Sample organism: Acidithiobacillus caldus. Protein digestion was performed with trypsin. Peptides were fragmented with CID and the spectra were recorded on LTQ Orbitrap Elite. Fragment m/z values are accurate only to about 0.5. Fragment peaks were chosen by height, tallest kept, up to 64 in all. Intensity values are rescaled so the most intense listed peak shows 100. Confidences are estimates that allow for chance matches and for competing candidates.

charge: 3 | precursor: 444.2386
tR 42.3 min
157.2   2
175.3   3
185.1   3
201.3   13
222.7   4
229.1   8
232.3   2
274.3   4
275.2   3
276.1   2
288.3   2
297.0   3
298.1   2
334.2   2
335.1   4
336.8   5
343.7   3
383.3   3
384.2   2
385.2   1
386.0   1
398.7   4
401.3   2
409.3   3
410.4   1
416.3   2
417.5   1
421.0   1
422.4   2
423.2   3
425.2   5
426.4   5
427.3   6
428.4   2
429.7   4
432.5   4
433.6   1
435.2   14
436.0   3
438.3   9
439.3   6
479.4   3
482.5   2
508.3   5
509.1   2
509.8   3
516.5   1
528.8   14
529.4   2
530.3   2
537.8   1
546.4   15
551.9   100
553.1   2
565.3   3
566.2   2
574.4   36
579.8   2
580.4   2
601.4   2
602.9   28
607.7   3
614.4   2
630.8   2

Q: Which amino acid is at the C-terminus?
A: It is arginine (R).

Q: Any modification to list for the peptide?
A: None to report.

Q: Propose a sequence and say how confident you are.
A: DISEAELERIR (confidence 0.99)

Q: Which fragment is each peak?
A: y1 at 175.3 | a2 at 201.3 | b2 at 229.1 | prec-H2O+++ at 438.3 | y8++ at 508.3 | y9++ at 551.9